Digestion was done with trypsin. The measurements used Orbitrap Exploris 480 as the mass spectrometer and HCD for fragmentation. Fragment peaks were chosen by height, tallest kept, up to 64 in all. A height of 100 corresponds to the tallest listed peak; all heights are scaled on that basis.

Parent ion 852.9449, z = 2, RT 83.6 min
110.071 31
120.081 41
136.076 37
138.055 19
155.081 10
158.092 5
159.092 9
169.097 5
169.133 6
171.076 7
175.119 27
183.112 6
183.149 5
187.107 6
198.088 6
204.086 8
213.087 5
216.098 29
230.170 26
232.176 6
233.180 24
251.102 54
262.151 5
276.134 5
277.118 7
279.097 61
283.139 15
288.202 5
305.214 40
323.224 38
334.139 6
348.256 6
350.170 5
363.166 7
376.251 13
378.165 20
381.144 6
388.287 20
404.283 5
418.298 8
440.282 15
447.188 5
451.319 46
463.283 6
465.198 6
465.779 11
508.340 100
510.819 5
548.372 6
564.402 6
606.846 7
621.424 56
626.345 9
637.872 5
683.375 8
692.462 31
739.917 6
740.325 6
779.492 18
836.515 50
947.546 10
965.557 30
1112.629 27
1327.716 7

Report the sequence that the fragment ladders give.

At charge 2+, a precursor m/z of 852.9449 gives a neutral mass of 1703.875 Da.

y ladder (C-terminus first), start = water + proton (19.018):
y1 451.319: +432.301 = K(+304.21)
y2 508.340: +57.021 = G
y3 621.424: +113.084 = L/I
y4 692.462: +71.038 = A
y5 779.492: +87.030 = S
y6 836.515: +57.023 = G
y7 965.557: +129.042 = E
y8 1112.629: +147.072 = F
y10 1327.716: +215.087 = a gap, perhaps N + T, or Q + S
From the final y ion to the whole peptide (MH+): 377.17 = residues not identified by this step

b ions read from the N-terminal end; the starting point is a proton (1.007):
b2 279.097: +278.090 = a gap, perhaps D + Y, or F + M, or M + M(+15.99)
b3 378.165: +99.068 = V
b4 465.198: +87.033 = S
b6 740.325: +275.127 = a gap, perhaps F + Q

Between the cleavages of b 465.198 and y 1112.629, by the precursor mass: 128.06 = Q

What the steps support is <gap 278.090>VSQFEGSALGK[+304.2071]; they leave the rest open. Leu and Ile weigh the same, so both are written L.

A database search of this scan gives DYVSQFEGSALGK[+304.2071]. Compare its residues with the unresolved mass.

278.090 Da is DY, whose residues add up to 278.090.
Peptide mass: 1703.869 Da (calculated).

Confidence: 90%
Annotation: 120.081 = imm(F) | 136.076 = imm(Y) | 169.097 = int VS-H2O | 187.107 = int VS | 198.088 = int SQ-H2O | 216.098 = int SQ | 251.102 = a2 | 276.134 = int QF | 277.118 = int FE | 279.097 = b2 | 305.214 = cleaved tag | 334.139 = int FEG | 350.170 = a3 | 363.166 = int SQF | 378.165 = b3 | 447.188 = b4-H2O | 451.319 = y1 | 465.198 = b4 | 508.340 = y2 | 621.424 = y3 | 692.462 = y4 | 740.325 = b6 | 779.492 = y5 | 836.515 = y6 | 947.546 = y7-H2O | 965.557 = y7 | 1112.629 = y8 | 1327.716 = y10